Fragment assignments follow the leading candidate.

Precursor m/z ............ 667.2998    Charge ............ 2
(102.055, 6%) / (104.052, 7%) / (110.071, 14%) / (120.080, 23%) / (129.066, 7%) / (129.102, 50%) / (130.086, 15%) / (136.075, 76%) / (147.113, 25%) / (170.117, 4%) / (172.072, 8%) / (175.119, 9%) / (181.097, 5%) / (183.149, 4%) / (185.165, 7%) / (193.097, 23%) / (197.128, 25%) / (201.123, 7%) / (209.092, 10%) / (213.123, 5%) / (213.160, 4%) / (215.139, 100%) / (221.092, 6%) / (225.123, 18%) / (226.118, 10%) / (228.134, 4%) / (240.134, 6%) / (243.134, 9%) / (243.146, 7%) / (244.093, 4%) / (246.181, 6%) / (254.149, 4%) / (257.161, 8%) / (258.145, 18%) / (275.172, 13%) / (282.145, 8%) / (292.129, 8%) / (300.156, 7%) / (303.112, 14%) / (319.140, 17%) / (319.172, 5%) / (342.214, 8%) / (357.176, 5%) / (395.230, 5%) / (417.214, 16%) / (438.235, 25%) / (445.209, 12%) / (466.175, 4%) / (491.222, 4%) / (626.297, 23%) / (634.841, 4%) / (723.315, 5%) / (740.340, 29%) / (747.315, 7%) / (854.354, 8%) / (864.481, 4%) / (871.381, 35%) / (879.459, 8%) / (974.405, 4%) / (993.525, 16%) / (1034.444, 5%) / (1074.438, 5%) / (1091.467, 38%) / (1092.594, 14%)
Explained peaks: 102.055 [a1]; 104.052 [immonium M]; 129.102 [y1-H2O]; 130.086 [y1-NH3]; 136.075 [immonium Y]; 147.113 [y1]; 172.072 [NG internal]; 193.097 [GY-CO internal]; 215.139 [a2]; 221.092 [GY internal]; 225.123 [b2-H2O]; 243.134 [b2]; 257.161 [y2-H2O]; 258.145 [y2-NH3]; 275.172 [y2]; 282.145 [b3-H2O]; 292.129 [YQ internal]; 300.156 [b3]; 303.112 [MNG internal]; 438.235 [y3]; 445.209 [b4-H2O]; 466.175 [GYMN internal]; 626.297 [y5]; 723.315 [y6-NH3]; 740.340 [y6]; 747.315 [b7-H2O]; 854.354 [y7-NH3]; 871.381 [y7]; 1034.444 [y8]; 1074.438 [y9-NH3]; 1091.467 [y9]
Best hit: EIGYMNGMYQK
How sure: 0.99
Molecular formula: C58H88N14O18S2
Bonds covered: 8 of 10
Residues whose order the peaks leave open: E1-I2, G7-M8
Probable second peptide in the scan: NKVEIDQLTFK, charge 2, m/z 667.87; its peaks: 243.146 [b2]; 342.214 [b3]; 395.230 [y3]; 864.481 [y7]; 993.525 [y8]; 1092.594 [y9]

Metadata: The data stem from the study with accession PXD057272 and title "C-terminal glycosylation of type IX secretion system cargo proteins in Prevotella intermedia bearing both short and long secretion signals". The sample was taken from Prevotella intermedia ATCC 25611 = DSM 20706. Sample conditions: strain: ATCC 25611; medium: brain-heart infusion and tryptic soy broth with hemin, vitamin K and cysteine; time: 24 h growth. The peptides result from digestion with trypsin. Spectra from Orbitrap Fusion Lumos.